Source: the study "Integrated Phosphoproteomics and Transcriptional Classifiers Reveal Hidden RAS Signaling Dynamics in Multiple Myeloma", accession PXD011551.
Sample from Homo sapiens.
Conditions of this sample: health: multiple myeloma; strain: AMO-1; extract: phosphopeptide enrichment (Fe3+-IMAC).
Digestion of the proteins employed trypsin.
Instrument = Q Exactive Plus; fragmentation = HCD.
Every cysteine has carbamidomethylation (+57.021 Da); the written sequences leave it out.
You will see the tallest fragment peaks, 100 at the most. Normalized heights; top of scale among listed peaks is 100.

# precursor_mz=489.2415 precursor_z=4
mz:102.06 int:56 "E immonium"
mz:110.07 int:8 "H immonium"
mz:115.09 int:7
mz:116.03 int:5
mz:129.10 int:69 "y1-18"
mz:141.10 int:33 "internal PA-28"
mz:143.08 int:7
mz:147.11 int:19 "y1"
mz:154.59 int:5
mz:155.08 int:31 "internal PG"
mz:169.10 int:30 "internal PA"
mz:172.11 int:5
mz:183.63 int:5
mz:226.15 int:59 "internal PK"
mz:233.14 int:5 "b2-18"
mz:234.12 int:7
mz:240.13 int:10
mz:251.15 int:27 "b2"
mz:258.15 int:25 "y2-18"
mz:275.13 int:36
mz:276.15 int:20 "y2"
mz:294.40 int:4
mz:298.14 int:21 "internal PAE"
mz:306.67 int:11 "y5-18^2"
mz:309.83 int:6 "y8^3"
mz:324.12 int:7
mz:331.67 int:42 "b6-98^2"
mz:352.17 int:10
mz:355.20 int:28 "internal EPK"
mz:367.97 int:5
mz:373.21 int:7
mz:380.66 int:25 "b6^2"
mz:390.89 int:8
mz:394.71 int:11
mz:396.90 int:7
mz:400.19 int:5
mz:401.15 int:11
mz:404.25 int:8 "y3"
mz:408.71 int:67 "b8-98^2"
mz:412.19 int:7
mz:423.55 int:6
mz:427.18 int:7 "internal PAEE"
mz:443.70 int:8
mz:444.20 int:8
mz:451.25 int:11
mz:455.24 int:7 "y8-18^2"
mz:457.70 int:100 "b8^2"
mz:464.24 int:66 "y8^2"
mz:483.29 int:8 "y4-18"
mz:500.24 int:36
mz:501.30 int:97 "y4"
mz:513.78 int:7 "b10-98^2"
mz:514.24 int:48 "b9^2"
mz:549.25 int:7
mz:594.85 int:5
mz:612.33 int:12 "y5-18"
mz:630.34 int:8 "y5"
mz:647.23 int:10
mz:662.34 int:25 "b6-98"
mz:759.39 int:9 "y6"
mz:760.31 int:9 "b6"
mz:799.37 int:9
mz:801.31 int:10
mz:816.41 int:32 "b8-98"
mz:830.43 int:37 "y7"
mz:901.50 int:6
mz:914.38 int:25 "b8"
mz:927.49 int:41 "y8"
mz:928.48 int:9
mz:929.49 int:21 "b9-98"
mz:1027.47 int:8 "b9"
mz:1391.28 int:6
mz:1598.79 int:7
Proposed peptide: IHRAS[Phospho]DPGLPAEEPKEK (confidence 99%)
Chemical formula: C81H133N24O30P | Calculated mass: 1952.9357 Da | Mass error: +0.6 ppm | Intensity explained: 79% | Bond coverage: 11 of 16 | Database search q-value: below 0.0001 | From protein: Multifunctional protein CAD (CAD, P27708) | Position in protein: 1855-1871 | Species: Homo sapiens | Residues the ladder does not order: I1-H2, R3-D6, P7-G8